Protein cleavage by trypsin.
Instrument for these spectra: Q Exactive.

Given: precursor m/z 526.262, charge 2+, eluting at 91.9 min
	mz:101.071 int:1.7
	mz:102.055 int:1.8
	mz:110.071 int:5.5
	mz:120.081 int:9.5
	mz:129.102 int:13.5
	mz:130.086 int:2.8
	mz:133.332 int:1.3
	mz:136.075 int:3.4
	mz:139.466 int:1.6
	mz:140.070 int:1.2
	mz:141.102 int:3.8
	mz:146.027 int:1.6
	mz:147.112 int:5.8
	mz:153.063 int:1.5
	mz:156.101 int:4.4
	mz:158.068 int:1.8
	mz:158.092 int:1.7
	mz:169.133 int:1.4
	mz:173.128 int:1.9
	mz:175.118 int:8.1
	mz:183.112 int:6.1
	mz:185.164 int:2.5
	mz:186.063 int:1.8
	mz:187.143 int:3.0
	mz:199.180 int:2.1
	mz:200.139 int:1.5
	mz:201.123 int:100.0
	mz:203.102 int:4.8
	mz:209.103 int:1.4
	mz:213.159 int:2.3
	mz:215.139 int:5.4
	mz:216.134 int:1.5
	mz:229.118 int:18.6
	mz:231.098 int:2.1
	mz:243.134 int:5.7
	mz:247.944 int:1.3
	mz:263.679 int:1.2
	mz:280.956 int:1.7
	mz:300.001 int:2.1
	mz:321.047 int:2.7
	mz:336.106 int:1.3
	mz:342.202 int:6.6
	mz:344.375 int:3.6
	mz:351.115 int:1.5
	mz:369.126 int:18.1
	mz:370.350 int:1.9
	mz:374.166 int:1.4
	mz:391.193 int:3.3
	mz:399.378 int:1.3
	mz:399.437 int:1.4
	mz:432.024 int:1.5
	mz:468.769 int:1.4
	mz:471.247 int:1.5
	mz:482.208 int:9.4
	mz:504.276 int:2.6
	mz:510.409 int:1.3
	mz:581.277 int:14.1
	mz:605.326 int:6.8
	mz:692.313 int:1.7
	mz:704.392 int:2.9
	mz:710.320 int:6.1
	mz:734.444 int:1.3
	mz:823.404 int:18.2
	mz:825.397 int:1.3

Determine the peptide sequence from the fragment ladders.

The neutral mass is 1050.509 Da for the 2+ precursor at m/z 526.262.

y ladder from the C-terminus, baseline water + proton = 19.018:
y1 147.112: +128.094 = K
y2 369.126: +222.014 = C(+119.00)
y3 482.208: +113.082 = L/I
y4 581.277: +99.069 = V
y5 710.320: +129.043 = E
y6 823.404: +113.084 = L/I
From the final y ion to the full peptide (MH+): 228.11 = tentatively D + L/I, or E + V, or M + P, order unknown

In the b series, reading runs from the N-terminus and begins at a proton (1.007):
b2 229.118: +228.111 = tentatively D + L/I, or E + V, or M + P, order unknown
b3 342.202: +113.084 = L/I
b4 471.247: +129.045 = E

So far the sequence reads (228.111 Da)LEVLC[+119.0041]K, with masses in place of the unread parts. Any L could be I.

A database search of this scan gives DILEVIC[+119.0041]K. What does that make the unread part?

228.111 Da is DI, whose residues add up to 228.111.
Total: 1050.509 Da calculated, 1050.509 Da from the precursor.

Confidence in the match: highly likely, 90%
What each peak is: 147.112 -> y1, 369.126 -> y2, 482.208 -> y3, 581.277 -> y4, 710.320 -> y5, 823.404 -> y6, 229.118 -> b2, 342.202 -> b3, 471.247 -> b4, 129.102 -> y1-H2O, 130.086 -> y1-NH3, 351.115 -> y2-H2O, 692.313 -> y5-H2O, 201.123 -> a2, 185.164 -> int. VI-CO, 213.159 -> int. VI, 215.139 -> int. LE-CO, 243.134 -> int. LE, 336.106 -> int. IC[+119.0041], 102.055 -> immonium E